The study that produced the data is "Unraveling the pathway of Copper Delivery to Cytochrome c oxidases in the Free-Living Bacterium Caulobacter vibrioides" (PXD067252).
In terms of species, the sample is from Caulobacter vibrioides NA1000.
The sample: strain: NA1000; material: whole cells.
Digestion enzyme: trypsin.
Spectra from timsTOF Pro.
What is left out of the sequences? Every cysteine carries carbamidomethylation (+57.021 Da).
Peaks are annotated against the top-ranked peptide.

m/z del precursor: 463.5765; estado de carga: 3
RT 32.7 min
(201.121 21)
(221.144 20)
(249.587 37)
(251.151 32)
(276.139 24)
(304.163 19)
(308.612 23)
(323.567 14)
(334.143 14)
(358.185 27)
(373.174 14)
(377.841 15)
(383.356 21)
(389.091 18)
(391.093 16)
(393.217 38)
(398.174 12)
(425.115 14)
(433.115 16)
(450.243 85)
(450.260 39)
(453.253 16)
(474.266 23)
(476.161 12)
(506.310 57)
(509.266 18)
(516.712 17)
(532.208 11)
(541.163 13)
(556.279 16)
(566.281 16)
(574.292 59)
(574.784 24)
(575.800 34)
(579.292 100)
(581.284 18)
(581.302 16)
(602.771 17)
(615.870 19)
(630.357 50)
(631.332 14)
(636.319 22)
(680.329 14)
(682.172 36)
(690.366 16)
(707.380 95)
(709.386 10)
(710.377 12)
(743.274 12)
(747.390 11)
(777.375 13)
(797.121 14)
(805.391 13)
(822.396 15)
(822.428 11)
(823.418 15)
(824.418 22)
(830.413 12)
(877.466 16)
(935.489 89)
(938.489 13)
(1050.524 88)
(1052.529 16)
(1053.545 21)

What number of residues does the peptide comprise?
Residue count: 13.

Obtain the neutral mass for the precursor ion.
M = (m/z − 1.00728) × 3 = 1387.708 Da.

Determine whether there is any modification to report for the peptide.
No, none to report.

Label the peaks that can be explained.
| m/z | ion |
|---|---|
| 393.217 | y3 |
| 450.243 | y4 |
| 574.292 | y10^2+ |
| 579.292 | y5 |
| 690.366 | y6-NH3 |
| 707.380 | y6 |
| 805.391 | y7-NH3 |
| 822.396 | y7 |
| 935.489 | y8 |
| 1050.524 | y9 |

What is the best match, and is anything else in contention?
GALPDLDKEGFAR - 0.99

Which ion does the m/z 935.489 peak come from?
m/z: 935.489 | Ion: y8 | Description: the last 8 residues (LDKEGFAR), charge 1+

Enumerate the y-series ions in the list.
y3, y4, y5, y6, y7, y8, y9 and y10.

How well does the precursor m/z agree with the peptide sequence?
Computed m/z 463.5771, giving -1.4 ppm error.

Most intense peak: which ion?
That's y5 at m/z 579.292, in other words the last 5 residues (EGFAR), charge 1+.